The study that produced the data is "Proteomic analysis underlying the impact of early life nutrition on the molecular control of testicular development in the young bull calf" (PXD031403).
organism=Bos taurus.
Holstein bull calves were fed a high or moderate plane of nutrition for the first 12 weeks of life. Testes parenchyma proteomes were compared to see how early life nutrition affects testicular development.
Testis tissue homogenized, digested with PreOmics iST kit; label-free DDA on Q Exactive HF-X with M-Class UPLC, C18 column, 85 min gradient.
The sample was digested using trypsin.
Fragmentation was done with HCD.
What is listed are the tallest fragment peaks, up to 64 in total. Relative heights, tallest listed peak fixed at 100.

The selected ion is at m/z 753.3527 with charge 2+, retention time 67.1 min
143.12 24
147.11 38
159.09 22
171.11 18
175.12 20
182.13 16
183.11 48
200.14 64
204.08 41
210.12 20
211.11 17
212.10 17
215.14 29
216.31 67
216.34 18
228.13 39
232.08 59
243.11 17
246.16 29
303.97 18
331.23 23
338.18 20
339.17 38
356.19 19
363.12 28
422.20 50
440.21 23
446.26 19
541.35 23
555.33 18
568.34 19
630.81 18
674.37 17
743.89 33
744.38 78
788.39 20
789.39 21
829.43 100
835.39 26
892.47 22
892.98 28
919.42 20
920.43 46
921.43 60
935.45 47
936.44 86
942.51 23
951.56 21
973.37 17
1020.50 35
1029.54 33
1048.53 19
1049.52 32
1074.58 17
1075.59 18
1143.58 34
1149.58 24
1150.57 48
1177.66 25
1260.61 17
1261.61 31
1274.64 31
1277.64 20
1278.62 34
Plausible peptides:
* C(+57.02)AMNSLPDIEEVK - 0.99
Modified residues: carbamidomethylation on C1; Monoisotopic mass: 1504.6902 Da; Mass error: +0.5 ppm; Explained intensity: 19%; Bonds covered: 6 of 12; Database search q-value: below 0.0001; Neutral mass: 1504.691 Da
Ions assigned: 147.11: y1, 204.08: a2, 232.08: b2, 363.12: b3, 829.43: y7, 942.51: y8, 1029.54: y9, 1143.58: y10, 1274.64: y11